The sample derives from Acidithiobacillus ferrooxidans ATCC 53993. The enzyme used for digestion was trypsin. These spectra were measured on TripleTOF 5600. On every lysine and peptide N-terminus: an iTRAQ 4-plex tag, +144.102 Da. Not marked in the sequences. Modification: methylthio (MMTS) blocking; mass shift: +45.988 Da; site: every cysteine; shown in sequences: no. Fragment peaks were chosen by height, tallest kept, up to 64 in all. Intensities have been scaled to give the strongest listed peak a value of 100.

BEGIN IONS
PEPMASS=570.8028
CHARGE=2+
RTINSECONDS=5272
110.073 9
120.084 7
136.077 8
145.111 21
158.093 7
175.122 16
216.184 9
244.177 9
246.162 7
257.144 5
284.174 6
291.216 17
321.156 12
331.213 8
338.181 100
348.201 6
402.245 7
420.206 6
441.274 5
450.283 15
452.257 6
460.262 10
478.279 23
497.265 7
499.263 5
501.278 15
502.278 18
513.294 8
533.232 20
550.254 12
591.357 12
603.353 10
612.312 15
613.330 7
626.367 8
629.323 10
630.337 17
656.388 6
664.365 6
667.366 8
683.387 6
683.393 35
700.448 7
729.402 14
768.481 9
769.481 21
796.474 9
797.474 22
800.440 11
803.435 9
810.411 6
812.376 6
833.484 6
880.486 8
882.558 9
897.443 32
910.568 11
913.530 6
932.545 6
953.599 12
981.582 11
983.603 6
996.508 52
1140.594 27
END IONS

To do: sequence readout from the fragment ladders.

A neutral mass of 1139.591 Da follows from the precursor at m/z 570.8028 with charge 2+.

y ions read from the C-terminal end; the starting point is water plus a proton (19.018):
y1 175.122: +156.104 = R
y2 338.181: +163.059 = Y
y4 550.254: +212.073 = possibly D + P (order not shown)
y6 810.411: +260.157 = possibly F + L/I (order not shown)
y7 897.443: +87.032 = S
Mass difference, last y ion to MH+: 243.16 = V with the terminal +144.10

Beginning at a proton (1.007), read the b ions from the N-terminus:
b1 244.177: +243.170 = V with the terminal +144.10
b2 331.213: +87.036 = S
b3 478.279: +147.066 = F
b4 591.357: +113.078 = L/I
b6 803.435: +212.078 = possibly D + P (order not shown)
Last b -> MH+ - H2O (whole peptide): 319.15 = possibly R + Y (order not shown)

What the steps support is VSFL<gap 212.078>YR; they leave the rest open. Mass does not tell L from I, so L stands for either.

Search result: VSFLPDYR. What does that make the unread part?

212.078 Da is PD, whose residues add up to 212.080.
Total: 1139.610 Da calculated, 1139.591 Da from the precursor.

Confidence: high
Interpreted peaks: 175.122 = y_1; 338.181 = y_2; 550.254 = y_4; 810.411 = y_6; 897.443 = y_7; 244.177 = b_1; 331.213 = b_2; 478.279 = b_3; 591.357 = b_4; 803.435 = b_6; 158.093 = y_1-NH3; 321.156 = y_2-NH3; 533.232 = y_4-NH3; 460.262 = b_3-H2O; 216.184 = a_1; 450.283 = a_3; 136.077 = Y immonium